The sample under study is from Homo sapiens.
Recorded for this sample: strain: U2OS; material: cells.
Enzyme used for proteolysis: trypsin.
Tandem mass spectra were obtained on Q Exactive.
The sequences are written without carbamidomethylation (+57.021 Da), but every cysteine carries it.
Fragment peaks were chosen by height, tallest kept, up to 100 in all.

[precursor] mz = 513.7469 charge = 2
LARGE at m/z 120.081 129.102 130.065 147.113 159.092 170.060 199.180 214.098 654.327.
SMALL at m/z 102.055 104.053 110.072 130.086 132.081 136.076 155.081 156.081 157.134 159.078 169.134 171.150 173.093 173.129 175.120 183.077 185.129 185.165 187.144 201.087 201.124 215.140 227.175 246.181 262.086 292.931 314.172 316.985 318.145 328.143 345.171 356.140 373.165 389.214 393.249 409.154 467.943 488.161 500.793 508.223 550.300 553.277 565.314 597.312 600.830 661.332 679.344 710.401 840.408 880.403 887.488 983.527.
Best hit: WWTCFVK
Match probability: 99%
PTMs: only the fixed ones
Elemental formula: C51H67N11O10S
Precursor mass error: -0.1 ppm
Intensity explained: 43%
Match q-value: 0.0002
Protein: Actin-related protein 2/3 complex subunit 3 (ARPC3, O15145)
Position in protein: 159-165
Protein's organism: Homo sapiens
Neutral mass: 1025.479 Da
Stretches of unproven order: none
Peak annotations: 159.092 -> imm. W | 120.081 -> imm. F | 654.327 -> y5+ | 147.113 -> y1+ | 129.102 -> y1-H2O+ | 840.408 -> y6+ | 130.086 -> y1-NH3+ | 409.154 -> int. TCF | 246.181 -> y2+ | 553.277 -> y4+ | 345.171 -> a2+ | 393.249 -> y3+ | 508.223 -> int. TCFV | 373.165 -> b2+